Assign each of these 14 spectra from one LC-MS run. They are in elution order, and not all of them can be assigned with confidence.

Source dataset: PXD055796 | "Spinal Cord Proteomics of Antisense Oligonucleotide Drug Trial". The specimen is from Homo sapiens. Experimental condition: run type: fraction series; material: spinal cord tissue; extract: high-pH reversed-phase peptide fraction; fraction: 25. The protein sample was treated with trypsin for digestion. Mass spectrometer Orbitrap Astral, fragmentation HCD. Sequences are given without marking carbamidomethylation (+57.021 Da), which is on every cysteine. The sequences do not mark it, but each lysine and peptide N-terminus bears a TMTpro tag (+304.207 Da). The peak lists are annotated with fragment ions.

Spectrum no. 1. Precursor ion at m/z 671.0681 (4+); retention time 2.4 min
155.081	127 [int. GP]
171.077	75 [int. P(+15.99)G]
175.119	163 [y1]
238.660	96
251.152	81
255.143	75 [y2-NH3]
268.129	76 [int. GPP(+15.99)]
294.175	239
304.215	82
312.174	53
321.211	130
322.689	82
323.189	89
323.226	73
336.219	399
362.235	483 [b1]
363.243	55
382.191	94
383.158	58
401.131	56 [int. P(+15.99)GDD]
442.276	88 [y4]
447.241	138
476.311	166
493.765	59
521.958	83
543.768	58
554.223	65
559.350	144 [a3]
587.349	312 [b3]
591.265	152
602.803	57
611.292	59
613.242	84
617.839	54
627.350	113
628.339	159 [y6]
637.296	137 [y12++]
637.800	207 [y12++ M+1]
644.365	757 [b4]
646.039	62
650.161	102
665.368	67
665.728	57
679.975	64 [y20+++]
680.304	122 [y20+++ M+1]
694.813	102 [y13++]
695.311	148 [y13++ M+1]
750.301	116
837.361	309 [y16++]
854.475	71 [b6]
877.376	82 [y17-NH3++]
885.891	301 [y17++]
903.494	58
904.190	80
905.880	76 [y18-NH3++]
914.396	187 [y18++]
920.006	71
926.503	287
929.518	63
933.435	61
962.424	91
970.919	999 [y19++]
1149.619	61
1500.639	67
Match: GPQGPP(+15.99)GPP(+15.99)GDDGMRGEDGEIGPR [likely]

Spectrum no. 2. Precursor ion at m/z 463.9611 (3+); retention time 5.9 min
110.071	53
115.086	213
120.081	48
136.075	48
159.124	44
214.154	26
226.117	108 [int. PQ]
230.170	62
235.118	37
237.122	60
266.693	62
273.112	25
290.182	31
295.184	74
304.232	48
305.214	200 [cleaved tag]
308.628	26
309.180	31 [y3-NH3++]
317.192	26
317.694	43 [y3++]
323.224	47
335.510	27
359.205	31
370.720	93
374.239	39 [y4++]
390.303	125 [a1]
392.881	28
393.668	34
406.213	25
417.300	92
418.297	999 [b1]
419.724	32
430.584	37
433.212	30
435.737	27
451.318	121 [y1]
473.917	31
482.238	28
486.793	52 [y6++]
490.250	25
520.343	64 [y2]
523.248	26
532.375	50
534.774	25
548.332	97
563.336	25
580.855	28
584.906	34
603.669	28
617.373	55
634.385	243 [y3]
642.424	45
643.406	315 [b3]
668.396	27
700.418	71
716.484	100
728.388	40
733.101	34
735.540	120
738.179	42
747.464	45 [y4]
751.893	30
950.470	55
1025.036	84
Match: LPQLNS(-18.01)K [likely] / IPQLNS(-18.01)K [long shot]

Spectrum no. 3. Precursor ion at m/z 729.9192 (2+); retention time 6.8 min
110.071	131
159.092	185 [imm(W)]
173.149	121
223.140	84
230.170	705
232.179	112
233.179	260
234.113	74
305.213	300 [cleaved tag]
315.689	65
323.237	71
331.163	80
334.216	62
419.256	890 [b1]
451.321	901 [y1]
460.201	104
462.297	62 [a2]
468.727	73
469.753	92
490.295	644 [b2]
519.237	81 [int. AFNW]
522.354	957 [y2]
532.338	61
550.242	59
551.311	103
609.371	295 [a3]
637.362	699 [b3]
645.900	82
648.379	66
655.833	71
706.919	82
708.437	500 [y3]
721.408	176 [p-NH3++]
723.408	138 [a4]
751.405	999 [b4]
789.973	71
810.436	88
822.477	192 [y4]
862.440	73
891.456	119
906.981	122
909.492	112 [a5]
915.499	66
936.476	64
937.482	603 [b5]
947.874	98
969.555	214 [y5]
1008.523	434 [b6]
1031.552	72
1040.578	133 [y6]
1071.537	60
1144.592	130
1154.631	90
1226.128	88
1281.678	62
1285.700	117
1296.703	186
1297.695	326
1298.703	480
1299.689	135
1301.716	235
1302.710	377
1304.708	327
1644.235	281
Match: NAFNWAK [near certain]

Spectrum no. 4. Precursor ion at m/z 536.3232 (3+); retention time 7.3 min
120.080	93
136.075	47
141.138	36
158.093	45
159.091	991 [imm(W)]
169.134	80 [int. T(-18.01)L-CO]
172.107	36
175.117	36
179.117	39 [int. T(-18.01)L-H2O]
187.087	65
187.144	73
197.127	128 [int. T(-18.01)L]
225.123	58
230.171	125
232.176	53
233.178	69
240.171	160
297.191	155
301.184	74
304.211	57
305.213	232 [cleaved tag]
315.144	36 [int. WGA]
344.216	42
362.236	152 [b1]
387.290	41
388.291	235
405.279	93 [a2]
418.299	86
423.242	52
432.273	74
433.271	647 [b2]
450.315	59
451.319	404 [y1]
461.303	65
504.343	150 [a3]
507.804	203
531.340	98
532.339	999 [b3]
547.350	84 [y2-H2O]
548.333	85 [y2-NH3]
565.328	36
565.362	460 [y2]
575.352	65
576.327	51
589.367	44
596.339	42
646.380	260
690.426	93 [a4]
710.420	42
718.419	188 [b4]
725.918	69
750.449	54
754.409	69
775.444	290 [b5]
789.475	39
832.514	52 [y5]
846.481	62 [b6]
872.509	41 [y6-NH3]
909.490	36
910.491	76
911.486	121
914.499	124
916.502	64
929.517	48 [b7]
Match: GAVWGAT(-18.01)LNK [very likely]

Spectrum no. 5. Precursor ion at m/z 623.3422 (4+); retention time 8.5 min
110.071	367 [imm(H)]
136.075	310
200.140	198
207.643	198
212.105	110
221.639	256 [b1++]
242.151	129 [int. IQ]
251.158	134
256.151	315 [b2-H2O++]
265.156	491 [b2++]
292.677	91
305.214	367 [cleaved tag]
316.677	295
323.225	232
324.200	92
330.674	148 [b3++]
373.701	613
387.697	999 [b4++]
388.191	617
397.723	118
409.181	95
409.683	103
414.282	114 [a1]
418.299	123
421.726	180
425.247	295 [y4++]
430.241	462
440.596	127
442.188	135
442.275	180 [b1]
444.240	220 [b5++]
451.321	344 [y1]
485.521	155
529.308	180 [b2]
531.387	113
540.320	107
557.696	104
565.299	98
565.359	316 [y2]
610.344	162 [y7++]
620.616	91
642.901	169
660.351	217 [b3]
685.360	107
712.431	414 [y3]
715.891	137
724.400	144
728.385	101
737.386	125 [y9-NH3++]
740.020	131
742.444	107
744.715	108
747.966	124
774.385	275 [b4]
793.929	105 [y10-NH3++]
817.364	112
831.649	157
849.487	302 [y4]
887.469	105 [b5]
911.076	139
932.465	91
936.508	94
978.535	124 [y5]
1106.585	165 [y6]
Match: HSMNILN(+0.98)RIQEHFNK [likely] / HSMNILNRIQ(+0.98)EHFNK [long shot]

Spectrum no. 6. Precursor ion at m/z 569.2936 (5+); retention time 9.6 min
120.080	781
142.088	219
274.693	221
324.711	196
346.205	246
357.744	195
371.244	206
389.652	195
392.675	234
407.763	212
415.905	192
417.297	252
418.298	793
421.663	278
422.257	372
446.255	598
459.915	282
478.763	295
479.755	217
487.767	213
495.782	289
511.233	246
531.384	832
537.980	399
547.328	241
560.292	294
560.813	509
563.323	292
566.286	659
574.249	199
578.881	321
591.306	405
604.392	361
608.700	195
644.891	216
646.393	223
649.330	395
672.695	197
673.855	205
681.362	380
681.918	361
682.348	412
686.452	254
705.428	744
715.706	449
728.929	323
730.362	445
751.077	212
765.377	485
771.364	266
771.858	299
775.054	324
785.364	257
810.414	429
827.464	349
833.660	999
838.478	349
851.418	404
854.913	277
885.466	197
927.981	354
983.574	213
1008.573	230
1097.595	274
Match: unidentified

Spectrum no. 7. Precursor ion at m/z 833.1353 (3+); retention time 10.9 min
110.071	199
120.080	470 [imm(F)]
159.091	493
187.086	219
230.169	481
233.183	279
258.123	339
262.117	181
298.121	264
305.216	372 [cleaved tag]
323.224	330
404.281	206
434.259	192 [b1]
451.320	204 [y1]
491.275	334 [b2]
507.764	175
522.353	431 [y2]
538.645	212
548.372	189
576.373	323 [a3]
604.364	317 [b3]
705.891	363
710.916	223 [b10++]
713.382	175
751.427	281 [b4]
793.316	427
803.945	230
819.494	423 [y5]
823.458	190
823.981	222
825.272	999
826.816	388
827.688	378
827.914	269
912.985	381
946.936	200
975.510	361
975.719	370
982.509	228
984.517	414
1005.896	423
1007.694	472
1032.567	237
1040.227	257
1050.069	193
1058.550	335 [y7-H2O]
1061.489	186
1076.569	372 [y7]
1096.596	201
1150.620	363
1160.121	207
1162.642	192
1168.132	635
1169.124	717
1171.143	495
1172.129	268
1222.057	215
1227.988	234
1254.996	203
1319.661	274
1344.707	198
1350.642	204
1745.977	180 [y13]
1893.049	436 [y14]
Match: EGIFPAVFVRPCPAEAK at M+1 [near certain]

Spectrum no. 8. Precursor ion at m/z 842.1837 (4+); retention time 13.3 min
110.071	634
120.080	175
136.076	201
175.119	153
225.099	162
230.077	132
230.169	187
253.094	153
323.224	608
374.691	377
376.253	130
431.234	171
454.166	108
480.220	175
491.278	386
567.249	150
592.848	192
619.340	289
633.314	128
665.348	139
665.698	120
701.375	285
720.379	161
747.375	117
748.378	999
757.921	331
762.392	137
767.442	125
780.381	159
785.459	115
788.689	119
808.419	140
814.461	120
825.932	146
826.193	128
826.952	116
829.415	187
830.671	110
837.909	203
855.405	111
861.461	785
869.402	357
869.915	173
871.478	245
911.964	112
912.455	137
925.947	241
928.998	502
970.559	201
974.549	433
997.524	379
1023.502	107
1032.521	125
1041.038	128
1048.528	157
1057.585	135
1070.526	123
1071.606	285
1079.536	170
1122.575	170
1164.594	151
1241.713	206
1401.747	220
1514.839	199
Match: unknown

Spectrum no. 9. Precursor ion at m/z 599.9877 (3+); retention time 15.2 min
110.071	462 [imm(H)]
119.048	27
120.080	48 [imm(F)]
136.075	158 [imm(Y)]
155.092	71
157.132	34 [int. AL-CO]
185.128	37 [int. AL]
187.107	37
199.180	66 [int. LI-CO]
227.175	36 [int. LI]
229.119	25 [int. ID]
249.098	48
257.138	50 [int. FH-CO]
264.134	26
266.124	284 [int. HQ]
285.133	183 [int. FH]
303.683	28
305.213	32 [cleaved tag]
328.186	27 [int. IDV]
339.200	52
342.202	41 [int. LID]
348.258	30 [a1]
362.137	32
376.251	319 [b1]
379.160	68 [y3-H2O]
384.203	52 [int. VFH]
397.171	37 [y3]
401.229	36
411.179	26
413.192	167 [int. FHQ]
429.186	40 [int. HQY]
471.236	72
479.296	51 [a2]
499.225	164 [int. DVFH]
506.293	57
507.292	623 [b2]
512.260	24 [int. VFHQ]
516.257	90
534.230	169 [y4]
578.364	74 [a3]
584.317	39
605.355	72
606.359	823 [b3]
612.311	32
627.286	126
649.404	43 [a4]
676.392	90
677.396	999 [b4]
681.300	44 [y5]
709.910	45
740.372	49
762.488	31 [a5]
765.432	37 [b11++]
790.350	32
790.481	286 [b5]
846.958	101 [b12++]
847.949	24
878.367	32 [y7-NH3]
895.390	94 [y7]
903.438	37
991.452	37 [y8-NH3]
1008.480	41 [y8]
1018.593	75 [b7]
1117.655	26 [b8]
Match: AMVALIDVFHQYS [near certain]

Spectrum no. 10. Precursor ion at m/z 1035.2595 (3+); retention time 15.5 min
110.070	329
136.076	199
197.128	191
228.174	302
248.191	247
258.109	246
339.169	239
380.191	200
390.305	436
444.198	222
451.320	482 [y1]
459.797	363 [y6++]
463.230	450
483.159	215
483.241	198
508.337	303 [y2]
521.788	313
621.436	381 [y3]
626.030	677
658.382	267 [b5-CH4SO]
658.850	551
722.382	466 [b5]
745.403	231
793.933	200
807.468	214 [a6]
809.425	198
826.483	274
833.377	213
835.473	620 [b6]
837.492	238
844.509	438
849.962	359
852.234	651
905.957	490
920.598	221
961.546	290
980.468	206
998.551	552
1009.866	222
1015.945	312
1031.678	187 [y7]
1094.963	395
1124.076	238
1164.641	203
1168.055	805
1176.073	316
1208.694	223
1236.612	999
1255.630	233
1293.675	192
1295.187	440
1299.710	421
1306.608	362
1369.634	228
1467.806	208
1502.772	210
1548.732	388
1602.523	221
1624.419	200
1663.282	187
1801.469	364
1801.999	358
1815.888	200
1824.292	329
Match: GAAAM(+15.99)IPGPQ(+0.98)TVATEIRSLSPIIGK [toss-up] / GAAAM(+15.99)IPGPQTVATEIRSLSPIIGK at M+1 [long shot]

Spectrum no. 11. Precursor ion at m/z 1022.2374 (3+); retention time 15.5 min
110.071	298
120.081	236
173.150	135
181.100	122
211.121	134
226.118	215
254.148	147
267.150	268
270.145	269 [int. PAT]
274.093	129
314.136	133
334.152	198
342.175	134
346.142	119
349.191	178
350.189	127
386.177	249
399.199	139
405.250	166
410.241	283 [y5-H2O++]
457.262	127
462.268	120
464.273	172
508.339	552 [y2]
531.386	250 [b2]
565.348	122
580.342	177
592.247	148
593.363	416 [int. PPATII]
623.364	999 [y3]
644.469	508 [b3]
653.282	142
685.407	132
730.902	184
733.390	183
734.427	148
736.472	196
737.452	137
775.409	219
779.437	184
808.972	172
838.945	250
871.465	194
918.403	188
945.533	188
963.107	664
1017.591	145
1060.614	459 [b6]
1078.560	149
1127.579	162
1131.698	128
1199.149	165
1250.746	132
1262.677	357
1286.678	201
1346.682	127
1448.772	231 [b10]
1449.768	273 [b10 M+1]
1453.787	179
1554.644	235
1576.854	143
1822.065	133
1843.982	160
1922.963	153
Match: LLLQCQVSSDPPATIIWTLN(+0.98)GK at M+1 [long shot]

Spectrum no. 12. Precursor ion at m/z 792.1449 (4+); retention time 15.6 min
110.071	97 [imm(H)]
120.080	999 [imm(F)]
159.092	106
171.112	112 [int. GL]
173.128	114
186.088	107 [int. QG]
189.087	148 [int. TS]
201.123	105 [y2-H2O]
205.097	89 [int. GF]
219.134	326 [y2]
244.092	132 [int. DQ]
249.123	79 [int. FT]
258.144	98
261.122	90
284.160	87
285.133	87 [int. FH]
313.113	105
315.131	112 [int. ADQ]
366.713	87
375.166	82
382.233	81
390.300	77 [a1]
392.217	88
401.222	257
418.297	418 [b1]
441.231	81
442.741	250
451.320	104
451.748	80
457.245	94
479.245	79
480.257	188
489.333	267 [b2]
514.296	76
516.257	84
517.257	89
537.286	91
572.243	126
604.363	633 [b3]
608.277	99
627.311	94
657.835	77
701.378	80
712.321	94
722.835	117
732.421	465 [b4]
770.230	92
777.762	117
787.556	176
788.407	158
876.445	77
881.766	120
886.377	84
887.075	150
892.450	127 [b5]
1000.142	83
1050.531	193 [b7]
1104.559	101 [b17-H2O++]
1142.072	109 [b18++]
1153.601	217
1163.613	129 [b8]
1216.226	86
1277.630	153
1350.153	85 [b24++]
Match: LADQCTGLQGFLVFHSFGGGTGSGFTSL [very likely]

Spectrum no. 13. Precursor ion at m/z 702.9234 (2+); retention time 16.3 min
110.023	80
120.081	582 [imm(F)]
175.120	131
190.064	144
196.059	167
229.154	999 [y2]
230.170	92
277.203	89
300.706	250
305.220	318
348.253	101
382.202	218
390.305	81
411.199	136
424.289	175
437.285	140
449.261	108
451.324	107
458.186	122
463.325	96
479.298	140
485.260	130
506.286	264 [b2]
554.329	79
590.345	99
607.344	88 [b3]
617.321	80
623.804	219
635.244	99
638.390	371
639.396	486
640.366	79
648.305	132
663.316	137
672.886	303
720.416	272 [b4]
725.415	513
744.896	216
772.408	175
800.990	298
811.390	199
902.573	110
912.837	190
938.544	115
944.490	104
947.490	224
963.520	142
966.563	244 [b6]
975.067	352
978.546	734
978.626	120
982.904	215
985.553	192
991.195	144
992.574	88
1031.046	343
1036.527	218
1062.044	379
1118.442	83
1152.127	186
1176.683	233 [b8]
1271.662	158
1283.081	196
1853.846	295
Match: NSTIVFPLPI [very likely]

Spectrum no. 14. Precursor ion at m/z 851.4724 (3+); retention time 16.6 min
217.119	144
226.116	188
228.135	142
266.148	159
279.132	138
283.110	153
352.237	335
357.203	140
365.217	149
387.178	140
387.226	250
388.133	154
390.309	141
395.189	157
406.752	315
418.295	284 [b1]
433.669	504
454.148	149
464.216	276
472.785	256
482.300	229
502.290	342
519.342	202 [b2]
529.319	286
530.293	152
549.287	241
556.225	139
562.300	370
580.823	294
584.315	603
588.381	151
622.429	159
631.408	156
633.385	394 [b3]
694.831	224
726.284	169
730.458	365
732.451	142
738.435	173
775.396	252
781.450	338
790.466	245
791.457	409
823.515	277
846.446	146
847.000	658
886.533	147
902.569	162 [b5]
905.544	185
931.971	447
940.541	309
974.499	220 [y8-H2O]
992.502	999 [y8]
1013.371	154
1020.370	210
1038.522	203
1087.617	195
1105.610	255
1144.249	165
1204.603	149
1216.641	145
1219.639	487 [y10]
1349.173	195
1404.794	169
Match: LTNRLTESLNIFETIVNNR at M+1 [long shot]